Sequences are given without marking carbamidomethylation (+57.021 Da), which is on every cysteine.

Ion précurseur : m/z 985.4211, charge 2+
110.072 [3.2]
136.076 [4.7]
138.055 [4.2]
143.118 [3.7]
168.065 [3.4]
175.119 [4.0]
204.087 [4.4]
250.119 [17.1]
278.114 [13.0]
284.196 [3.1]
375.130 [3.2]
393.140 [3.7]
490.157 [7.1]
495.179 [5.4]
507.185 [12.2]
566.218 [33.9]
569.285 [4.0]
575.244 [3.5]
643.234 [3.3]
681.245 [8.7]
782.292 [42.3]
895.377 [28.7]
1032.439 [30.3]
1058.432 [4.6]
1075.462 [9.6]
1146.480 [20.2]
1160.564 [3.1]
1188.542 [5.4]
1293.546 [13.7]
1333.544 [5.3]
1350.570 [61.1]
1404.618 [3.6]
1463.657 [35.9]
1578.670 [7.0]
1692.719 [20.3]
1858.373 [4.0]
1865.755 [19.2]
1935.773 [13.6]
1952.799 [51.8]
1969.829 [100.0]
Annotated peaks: 175.119 = y1 +R; 495.179 = y3 +CC; 566.218 = y4 +A; 681.245 = y5 +D; 782.292 = y6 +T; 895.377 = y7 +I; 1032.439 = y8 +H; 1146.480 = y9 +N; 1293.546 = y10 +F; 1350.570 = y11 +G; 1463.657 = y12 +L; 1578.670 = y13 +D; 1692.719 = y14 +N; 278.114 = b2 +NY; 507.185 = b4 +ND; 1075.462 = b9; 1188.542 = b10 +I; 1404.618 = b12 +TD; 1333.544 = y11-NH3; 375.130 = b3-NH3; 490.157 = b4-NH3; 1058.432 = b9-NH3; 250.119 = a2; 1969.829 = prec; 393.140 = YND internal; 110.072 = immonium H; 136.076 = immonium Y
Call: NYNDLGFNHITDACCR, 0.99
PTMs: only the fixed ones; Theoretical neutral mass: 1968.8207 Da; Precursor error: +3.5 ppm; Explained intensity: 81%; Protein match: Phospholipase A2 (LOC724436, A0A7M7LKE8); Position in protein: 56-71; Measured neutral mass: 1968.828 Da

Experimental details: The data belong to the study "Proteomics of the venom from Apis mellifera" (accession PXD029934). The sample comes from Apis mellifera. Conditions of this sample: material: crude venom. Protein cleavage by trypsin. Note that the instrument was Q Exactive HF-X.